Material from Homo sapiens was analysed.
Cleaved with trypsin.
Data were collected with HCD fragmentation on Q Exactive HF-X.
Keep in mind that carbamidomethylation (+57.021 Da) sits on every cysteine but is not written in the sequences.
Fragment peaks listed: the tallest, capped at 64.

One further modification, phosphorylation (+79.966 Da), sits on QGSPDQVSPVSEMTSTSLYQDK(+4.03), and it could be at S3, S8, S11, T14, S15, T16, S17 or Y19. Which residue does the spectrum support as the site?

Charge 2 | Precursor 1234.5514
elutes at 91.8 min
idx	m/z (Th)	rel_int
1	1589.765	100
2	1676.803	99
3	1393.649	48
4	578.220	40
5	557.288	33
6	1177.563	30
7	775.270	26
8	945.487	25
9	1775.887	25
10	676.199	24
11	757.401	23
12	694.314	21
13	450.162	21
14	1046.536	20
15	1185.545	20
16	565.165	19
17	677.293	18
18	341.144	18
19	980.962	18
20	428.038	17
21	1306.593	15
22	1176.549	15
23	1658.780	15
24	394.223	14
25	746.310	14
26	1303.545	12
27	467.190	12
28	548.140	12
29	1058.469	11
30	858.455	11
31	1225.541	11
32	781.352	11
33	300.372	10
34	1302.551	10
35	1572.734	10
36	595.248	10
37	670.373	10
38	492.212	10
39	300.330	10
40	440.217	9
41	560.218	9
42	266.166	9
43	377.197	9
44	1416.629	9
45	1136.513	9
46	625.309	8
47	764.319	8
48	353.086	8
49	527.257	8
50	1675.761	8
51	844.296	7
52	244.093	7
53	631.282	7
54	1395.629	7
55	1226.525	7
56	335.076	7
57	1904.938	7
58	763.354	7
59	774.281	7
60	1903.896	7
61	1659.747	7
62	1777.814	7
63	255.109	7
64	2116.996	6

b5 at 565.165, y15 at 1676.803 and y16 at 1775.887 will fit S3 but will not fit S8. There is a fit between y12 at 1393.649, y14 at 1589.765 and y15 at 1676.803 and S3, and none between y12 at 1393.649, y14 at 1589.765 and y15 at 1676.803 and S11. Ion(s) y12 at 1393.649, y14 at 1589.765 and y15 at 1676.803: match for S3, no match for T14. QGS(+79.97)PDQVSPVSEMTSTSLYQDK(+4.03), modified at S3.

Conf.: 99%
Fragment assignments:
- 244.093: int(DQ)
- 255.109: b3-H3PO4
- 266.166: y2
- 335.076: b3-H2O
- 341.144: int(PDQ)
- 353.086: b3
- 377.197: y3-NH3
- 394.223: y3
- 440.217: int(PDQV)
- 467.190: b5-H3PO4
- 548.140: b5-NH3
- 557.288: y4
- 565.165: b5
- 595.248: b6-H3PO4
- 670.373: y5
- 676.199: b6-NH3
- 694.314: b7-H3PO4
- 757.401: y6
- 774.281: b7-H2O
- 775.270: b7-NH3
- 781.352: b8-H3PO4
- 858.455: y7
- 945.487: y8
- 1046.536: y9
- 1177.563: y10
- 1185.545: precursor-H3PO4²⁺
- 1225.541: precursor-H2O²⁺
- 1393.649: y12
- 1572.734: y14-NH3
- 1589.765: y14
- 1658.780: y15-H2O
- 1676.803: y15
- 1775.887: y16